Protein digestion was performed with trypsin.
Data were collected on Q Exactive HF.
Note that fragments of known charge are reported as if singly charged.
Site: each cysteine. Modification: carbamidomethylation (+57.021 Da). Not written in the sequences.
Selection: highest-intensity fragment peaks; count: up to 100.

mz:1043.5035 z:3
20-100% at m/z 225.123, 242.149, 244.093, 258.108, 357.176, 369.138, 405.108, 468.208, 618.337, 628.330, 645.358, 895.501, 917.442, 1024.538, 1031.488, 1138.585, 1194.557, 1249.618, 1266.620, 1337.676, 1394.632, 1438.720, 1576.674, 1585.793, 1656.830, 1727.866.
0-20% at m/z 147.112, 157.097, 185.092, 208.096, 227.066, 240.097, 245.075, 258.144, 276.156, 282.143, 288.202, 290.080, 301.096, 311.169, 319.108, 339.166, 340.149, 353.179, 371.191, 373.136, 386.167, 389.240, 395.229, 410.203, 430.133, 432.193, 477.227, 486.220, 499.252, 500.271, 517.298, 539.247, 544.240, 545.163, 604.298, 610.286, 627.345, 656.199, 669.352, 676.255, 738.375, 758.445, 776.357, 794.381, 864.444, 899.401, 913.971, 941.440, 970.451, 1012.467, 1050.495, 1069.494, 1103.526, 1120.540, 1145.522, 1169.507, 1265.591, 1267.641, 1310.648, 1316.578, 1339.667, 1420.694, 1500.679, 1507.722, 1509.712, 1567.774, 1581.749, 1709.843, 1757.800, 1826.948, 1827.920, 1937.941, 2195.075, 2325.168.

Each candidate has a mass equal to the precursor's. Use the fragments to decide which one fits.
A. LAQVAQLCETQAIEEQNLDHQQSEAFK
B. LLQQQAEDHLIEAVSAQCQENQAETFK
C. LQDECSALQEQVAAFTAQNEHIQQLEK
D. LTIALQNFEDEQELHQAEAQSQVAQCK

The answer is C.

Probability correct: 99%
Peak identities: y1 at 147.112, y2 at 276.156, y3 at 389.240, y4 at 517.298, y5 at 645.358, y6 at 758.445, y7 at 895.501, y8 at 1024.538, y9 at 1138.585, y10 at 1266.620, y11 at 1337.676, y11(2+) at 669.352, y12 at 1438.720, y13 at 1585.793, y14 at 1656.830, y15 at 1727.866, y15(2+) at 864.444, y16 at 1826.948, y16(2+) at 913.971, y20 at 2325.168, b2 at 242.149, b3 at 357.176, b4 at 486.220, y2-18 at 258.144, y4-17 at 500.271, y5-18 at 627.345, y5-17 at 628.330, y10-17 at 1249.618, y12-18 at 1420.694, y13-18 at 1567.774, y15-18 at 1709.843, y17-17 at 1937.941, y19-17 at 2195.075, b2-17 at 225.123, b3-18 at 339.166, b3-17 at 340.149, b4-18 at 468.208, b8-18 at 899.401, int. DE-18 at 227.066, int. QE-18 at 240.097, int. QD at 244.093, int. DE at 245.075, int. QE at 258.108, int. EC at 290.080, int. CSA-18 at 301.096, int. CSA at 319.108, int. LQE-18 at 353.179, int. LQE at 371.191, int. QDE at 373.136, int. QEQ at 386.167, int. DEC at 405.108, int. CSAL at 432.193, int. LQEQ at 499.252